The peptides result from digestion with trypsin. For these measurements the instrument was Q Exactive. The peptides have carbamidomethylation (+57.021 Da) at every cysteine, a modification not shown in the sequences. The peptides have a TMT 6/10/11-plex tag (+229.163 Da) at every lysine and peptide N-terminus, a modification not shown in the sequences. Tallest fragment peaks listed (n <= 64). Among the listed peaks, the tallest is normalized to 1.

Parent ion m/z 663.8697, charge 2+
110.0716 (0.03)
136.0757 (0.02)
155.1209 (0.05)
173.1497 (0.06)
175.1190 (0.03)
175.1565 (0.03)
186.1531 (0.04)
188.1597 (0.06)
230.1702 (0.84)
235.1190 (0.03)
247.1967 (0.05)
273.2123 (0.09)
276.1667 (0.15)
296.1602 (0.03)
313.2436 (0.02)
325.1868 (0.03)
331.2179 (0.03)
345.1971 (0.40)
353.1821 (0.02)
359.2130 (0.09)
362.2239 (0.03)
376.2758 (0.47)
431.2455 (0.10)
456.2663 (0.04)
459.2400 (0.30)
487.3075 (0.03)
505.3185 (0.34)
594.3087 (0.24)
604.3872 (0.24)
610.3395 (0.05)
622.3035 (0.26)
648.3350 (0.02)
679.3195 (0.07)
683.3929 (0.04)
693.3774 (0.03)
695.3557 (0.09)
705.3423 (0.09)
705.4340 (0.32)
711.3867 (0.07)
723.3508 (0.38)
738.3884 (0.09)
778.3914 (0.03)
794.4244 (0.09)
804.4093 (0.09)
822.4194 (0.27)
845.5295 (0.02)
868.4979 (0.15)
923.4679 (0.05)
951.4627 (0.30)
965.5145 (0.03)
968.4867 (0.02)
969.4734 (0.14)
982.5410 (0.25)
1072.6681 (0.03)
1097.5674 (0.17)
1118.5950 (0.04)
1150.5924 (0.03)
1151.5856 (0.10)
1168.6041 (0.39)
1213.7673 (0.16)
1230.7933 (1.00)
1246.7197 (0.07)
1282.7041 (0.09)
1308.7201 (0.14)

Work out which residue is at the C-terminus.
K, that is, lysine.

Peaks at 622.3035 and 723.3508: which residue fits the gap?
The two peaks differ by 101.0473; this matches threonine (T), residue mass 101.0477.

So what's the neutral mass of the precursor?
1325.725 Da; that is (m/z − 1.00728) times 2.

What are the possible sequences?
DNYTVEK, probability 99%

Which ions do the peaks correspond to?
imm(Y) at 136.08, whole tag at 230.17, b1 at 345.20, y1 at 376.28, a2 at 431.25, b2 at 459.24, y2-H2O at 487.31, y2 at 505.32, a3 at 594.31, y3 at 604.39, b3 at 622.30, a4 at 695.36, b4-H2O at 705.34, y4 at 705.43, b4 at 723.35, a5 at 794.42, b5-H2O at 804.41, b5 at 822.42, y5 at 868.50, a6 at 923.47, b6 at 951.46, y6-NH3 at 965.51, y6 at 982.54

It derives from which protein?
GNAT family N-acetyltransferase (G0Y35_01005, A0A6G4JDU7), residues 43 to 49; number of other genes with the same peptide: 5.

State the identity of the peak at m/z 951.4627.
You are looking at b6 at m/z 951.4627, which corresponds to the first 6 residues (DNYTVE), charge 1+.